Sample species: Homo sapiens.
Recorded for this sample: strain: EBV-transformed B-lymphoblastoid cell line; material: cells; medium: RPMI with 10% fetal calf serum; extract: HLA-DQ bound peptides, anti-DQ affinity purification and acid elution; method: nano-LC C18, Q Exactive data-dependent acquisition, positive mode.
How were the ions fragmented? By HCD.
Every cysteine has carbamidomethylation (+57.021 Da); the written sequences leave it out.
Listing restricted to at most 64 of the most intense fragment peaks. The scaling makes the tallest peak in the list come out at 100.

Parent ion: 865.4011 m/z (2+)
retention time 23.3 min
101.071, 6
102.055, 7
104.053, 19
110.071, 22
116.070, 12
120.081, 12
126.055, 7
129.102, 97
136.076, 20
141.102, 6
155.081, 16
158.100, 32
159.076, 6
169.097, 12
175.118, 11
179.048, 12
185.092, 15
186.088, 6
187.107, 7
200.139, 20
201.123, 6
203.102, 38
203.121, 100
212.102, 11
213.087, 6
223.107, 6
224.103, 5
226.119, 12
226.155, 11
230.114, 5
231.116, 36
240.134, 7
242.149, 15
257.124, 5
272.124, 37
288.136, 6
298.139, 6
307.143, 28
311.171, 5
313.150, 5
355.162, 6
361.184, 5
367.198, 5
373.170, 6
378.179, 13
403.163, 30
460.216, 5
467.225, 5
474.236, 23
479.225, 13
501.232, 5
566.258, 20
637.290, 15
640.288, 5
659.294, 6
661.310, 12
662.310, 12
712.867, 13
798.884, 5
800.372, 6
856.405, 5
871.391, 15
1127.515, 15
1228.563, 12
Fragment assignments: {"179.048": "y1", "307.143": "y2", "378.179": "y3", "479.225": "y4", "566.258": "y5", "637.290": "y6", "800.372": "y7", "871.391": "y8", "1127.515": "y11", "1228.563": "y12", "231.116": "b2", "288.136": "b3", "403.163": "b4", "203.121": "a2", "856.405": "prec-H2O^2", "212.102": "int(TGA-H2O)", "230.114": "int(TGA)", "257.124": "int(GAQ)", "272.124": "int(VGD)", "373.170": "int(GDVT)", "101.071": "imm(Q)", "104.053": "imm(M)", "136.076": "imm(Y)"}
Top candidate: MVGDVTGAQAYASTAKC (confident, 99%)
Modifications: only the fixed ones; Elemental formula: C71H116N20O26S2; Calculated mass: 1728.7811 Da; Error: +3.8 ppm; Bonds covered: 13 of 16; Measured neutral mass: 1728.788 Da